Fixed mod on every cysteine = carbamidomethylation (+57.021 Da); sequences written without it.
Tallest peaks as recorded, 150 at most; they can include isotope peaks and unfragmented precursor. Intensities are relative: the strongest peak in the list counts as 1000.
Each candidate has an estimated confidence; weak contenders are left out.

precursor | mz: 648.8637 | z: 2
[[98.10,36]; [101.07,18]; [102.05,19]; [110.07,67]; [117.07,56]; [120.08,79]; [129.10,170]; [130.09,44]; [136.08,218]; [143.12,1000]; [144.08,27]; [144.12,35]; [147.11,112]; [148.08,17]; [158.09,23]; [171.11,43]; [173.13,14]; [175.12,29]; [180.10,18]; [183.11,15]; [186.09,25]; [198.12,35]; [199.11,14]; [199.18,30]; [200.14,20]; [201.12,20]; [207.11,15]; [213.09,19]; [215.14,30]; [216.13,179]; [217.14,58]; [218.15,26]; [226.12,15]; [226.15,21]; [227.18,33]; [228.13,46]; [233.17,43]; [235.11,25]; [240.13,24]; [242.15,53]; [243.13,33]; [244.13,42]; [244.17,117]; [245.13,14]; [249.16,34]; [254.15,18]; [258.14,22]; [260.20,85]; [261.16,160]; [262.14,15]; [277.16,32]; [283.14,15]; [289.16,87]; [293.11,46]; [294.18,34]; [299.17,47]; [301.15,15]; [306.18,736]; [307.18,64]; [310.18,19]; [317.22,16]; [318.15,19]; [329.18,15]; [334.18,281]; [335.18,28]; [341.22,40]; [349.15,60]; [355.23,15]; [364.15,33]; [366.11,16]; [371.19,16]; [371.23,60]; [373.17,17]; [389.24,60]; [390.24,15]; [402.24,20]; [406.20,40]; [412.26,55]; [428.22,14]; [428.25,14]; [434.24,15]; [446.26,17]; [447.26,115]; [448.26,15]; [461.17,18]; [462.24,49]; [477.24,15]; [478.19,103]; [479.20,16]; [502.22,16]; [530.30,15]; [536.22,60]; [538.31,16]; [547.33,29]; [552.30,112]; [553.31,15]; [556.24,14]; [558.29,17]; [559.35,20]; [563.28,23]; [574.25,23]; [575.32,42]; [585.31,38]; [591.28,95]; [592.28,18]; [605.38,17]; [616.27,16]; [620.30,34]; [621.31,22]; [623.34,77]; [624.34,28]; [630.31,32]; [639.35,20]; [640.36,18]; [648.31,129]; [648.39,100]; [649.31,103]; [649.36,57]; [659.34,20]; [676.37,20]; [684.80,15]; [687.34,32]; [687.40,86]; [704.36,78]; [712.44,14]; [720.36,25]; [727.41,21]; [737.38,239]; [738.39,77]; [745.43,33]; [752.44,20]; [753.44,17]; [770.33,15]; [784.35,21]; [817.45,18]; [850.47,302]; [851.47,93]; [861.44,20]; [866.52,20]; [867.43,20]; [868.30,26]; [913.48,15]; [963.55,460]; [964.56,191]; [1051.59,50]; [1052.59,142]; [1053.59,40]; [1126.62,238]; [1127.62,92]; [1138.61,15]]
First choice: none found
Neutral mass: 1295.713 Da

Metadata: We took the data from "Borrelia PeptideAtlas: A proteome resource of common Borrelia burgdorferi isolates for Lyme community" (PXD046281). In terms of species, the sample is from Borreliella burgdorferi. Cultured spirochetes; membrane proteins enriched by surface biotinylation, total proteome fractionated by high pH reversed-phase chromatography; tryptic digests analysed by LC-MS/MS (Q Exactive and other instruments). The sample: run type: fraction series; strain: B31-5A4; extract: total proteome, high pH reversed-phase fractionation; fraction: fraction 6.